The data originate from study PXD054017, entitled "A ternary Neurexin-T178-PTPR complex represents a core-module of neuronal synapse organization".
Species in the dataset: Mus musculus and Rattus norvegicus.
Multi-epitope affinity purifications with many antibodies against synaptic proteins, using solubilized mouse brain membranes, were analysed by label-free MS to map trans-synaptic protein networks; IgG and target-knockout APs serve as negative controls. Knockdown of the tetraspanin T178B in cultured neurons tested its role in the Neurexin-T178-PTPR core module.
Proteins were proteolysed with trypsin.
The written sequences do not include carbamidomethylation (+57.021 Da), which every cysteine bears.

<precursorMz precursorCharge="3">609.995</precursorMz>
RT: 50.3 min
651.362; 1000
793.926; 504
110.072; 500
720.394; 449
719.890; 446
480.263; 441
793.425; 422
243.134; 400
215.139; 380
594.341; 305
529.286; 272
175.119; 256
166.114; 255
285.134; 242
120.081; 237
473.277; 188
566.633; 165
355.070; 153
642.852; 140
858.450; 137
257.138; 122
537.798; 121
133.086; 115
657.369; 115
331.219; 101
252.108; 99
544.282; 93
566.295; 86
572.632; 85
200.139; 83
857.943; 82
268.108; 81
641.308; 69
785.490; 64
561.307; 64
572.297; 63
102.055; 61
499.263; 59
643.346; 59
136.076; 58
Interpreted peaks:
102.055	imm E
110.072	imm H
120.081	imm F
166.114	y2^2
175.119	y1
215.139	a2
243.134	b2
252.108	int HN
257.138	int FH-28
285.134	int FH
331.219	y2
473.277	y8^2
480.263	y12^3
529.286	y9-17^2
537.798	y9^2
544.282	y4-17
561.307	y4
572.297	y14^3
572.632	y14^3 iso1
594.341	y10^2
641.308	b5
642.852	y11-17^2
651.362	y11^2
657.369	y5-17
719.890	y12^2
720.394	y12^2 iso1
793.425	y13^2
793.926	y13^2 iso1
857.943	y14^2
858.450	y14^2 iso1
Candidate peptides: {"LEFHNIETGIITERR": "99%"}
PTMs: none
Elemental formula: C80H130N24O25
Calculated monoisotopic mass: 1826.9639 Da
Explained intensity: 89%
Bonds covered: 10 of 14
Measured neutral mass: 1826.963 Da
Residues the ladder does not order: T8-I11, T12-E13